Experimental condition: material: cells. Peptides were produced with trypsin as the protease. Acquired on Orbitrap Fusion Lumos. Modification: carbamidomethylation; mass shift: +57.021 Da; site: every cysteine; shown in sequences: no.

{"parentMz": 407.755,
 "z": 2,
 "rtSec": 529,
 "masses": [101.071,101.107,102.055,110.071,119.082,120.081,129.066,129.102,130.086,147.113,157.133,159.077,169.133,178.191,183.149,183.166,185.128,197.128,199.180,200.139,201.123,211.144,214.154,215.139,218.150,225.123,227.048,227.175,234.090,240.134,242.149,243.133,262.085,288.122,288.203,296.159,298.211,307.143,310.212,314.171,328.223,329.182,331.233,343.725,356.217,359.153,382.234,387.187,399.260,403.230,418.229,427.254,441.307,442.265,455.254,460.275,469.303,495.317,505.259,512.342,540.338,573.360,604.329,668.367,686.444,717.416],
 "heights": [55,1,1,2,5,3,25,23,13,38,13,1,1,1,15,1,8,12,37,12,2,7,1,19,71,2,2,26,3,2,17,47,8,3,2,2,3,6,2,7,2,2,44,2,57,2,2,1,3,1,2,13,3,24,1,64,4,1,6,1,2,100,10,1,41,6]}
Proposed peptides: {"QLLELAK": "25%", "QLLEALK": "20%", "QILEALK": "20%", "another sequence or form": "35%"}
Explained peaks (first sequence):
- a1, 101.071
- immonium K, 101.107
- immonium E, 102.055
- y1-H2O, 129.102
- y1-NH3, 130.086
- y1, 147.113
- internal LA-CO, 157.133
- internal LA, 185.128
- internal LL-CO, 199.180
- y2-H2O, 200.139
- y2-NH3, 201.123
- a2, 214.154
- internal LE-CO, 215.139
- y2, 218.150
- b2-NH3, 225.123
- internal LL, 227.175
- b2, 242.149
- internal LE, 243.133
- internal ELA-H2O, 296.159
- internal ELA, 314.171
- y3, 331.233
- y6++, 343.725
- internal LLE, 356.217
- internal LELA, 427.254
- y4-H2O, 442.265
- y4, 460.275
- internal LLEL, 469.303
- y5, 573.360
- y6, 686.444